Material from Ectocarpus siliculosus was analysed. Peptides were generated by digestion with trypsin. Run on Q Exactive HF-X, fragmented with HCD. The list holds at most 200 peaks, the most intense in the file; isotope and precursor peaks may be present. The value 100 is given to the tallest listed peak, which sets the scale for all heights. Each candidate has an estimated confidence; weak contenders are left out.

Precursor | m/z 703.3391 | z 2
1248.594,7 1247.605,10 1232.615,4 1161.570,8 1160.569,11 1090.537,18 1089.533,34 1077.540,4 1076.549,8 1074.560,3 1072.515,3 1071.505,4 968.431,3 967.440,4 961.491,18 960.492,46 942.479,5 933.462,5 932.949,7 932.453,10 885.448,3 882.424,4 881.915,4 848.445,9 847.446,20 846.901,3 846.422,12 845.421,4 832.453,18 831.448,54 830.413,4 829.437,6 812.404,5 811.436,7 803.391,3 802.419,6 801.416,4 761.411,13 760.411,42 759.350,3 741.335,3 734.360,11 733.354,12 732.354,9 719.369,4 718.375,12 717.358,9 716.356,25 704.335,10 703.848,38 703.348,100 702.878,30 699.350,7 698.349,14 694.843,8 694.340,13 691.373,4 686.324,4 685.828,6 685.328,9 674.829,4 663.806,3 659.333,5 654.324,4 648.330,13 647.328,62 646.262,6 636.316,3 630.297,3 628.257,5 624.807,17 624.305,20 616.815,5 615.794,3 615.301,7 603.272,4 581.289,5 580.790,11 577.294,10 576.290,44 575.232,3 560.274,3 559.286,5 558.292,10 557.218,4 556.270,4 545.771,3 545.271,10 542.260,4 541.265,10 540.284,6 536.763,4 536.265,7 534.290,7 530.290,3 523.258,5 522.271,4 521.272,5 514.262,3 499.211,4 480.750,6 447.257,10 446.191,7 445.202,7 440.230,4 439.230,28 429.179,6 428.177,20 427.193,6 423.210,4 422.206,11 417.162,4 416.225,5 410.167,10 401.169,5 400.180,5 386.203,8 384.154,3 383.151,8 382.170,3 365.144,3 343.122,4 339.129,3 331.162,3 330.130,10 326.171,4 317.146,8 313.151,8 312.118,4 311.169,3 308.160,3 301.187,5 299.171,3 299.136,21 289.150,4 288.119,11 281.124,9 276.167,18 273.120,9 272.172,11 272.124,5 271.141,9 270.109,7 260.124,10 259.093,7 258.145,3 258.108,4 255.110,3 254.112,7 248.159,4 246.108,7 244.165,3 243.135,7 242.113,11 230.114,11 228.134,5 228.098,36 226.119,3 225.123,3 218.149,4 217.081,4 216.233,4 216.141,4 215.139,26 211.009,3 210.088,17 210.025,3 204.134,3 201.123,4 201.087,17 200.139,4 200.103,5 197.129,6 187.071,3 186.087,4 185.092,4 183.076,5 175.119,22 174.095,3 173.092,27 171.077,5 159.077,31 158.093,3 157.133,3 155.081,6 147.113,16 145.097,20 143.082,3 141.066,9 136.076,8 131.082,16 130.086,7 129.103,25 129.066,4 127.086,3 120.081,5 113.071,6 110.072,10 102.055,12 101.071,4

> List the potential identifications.
#1 GTSAEEALAHYTR	confident

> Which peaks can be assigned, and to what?
m/z 647.328: y5
m/z 831.448: y7
m/z 960.492: y8
m/z 576.290: y4
m/z 760.411: y6
m/z 228.098: b3-H2O
m/z 1089.533: y9
m/z 159.077: b2
m/z 439.230: y3
m/z 173.092: internal-AE-CO
m/z 175.119: y1
m/z 299.136: b4-H2O
m/z 624.305: y11^2
m/z 428.177: b5-H2O
m/z 961.491: y8 isotope
m/z 832.453: y7 isotope
m/z 276.167: y2
m/z 1090.537: y9 isotope
m/z 624.807: y11^2 isotope
m/z 201.087: internal-AE
m/z 131.082: a2
m/z 648.330: y5 isotope
m/z 761.411: y6 isotope
m/z 694.340: precursor-H2O^2
m/z 102.055: imm(E)
m/z 580.790: y10^2
m/z 242.113: internal-TSA-H2O
m/z 1160.569: y10
m/z 422.206: y3-NH3
m/z 288.119: internal-SAE
m/z 1247.605: y11
m/z 545.271: y9^2
m/z 577.294: y4 isotope
m/z 260.124: internal-TSA
m/z 110.072: imm(H)
m/z 330.130: internal-AEE
m/z 141.066: b2-H2O
m/z 136.076: imm(Y)
m/z 317.146: b4
m/z 1161.570: y10 isotope
m/z 694.843: precursor-H2O^2 isotope
m/z 270.109: internal-SAE-H2O
m/z 246.108: b3
m/z 446.191: b5
m/z 615.301: y11-H2O^2
m/z 259.093: internal-EE
m/z 536.265: y9-H2O^2
m/z 480.750: y8^2
m/z 429.179: b5-H2O isotope
m/z 942.479: y8-H2O
m/z 183.076: internal-AE-H2O
m/z 581.289: y10^2 isotope
m/z 416.225: y7^2
m/z 628.257: b7-H2O
m/z 401.169: internal-AEEA
m/z 557.218: b6-H2O
m/z 674.829: y12^2
m/z 967.440: b10
m/z 417.162: internal-SAEE
m/z 289.150: a4
m/z 312.118: internal-AEE-H2O
m/z 423.210: y3-NH3 isotope
m/z 440.230: y3 isotope
m/z 536.763: y9-H2O^2 isotope
m/z 759.350: b8
m/z 545.771: y9^2 isotope
m/z 615.794: y11-NH3^2
m/z 174.095: internal-AE-CO isotope
m/z 575.232: b6
m/z 630.297: y5-NH3
m/z 158.093: y1-NH3

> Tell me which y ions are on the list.
y1, y2, y3, y4, y5, y6, y7, y8, y9, y10, y11 and y12.

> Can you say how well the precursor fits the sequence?
By calculation the m/z is 703.3390, which means an error of +0.2 ppm.

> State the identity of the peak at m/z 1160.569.
The ion y10 gives the peak at m/z 1160.569; it corresponds to the last 10 residues (AEEALAHYTR), charge 1+.

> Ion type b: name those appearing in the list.
b2, b3, b4, b5, b6, b8 and b10.